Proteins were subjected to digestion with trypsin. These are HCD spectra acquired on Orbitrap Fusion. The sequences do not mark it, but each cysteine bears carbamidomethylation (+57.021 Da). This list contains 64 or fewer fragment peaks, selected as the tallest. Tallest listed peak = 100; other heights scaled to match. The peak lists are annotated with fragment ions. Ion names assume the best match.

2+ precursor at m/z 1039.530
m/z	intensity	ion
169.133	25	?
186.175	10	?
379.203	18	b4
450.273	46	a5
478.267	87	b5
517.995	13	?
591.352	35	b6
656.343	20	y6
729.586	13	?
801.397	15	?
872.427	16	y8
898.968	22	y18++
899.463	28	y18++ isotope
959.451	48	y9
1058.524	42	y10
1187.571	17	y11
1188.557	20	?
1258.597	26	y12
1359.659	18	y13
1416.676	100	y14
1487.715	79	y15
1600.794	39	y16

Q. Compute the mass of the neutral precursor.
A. The value is 2077.045 Da, the product of (m/z − 1.00728) and 2.

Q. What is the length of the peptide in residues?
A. The peptide has 21 residues.

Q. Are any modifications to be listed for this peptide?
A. Yes. What should be reported: cyclisation to pyroglutamate on the N-terminus.

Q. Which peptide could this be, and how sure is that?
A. [Gln->pyro-Glu]-QGLPVLAGTAEVSTDSLSGHR
Assignment confidence: 0.99

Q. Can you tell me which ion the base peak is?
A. Peak m/z 1416.676 -> y14: the last 14 residues (GTAEVSTDSLSGHR), charge 1+.

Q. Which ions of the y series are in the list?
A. y6, y8, y9, y10, y11, y12, y13, y14, y15, y16 and y18.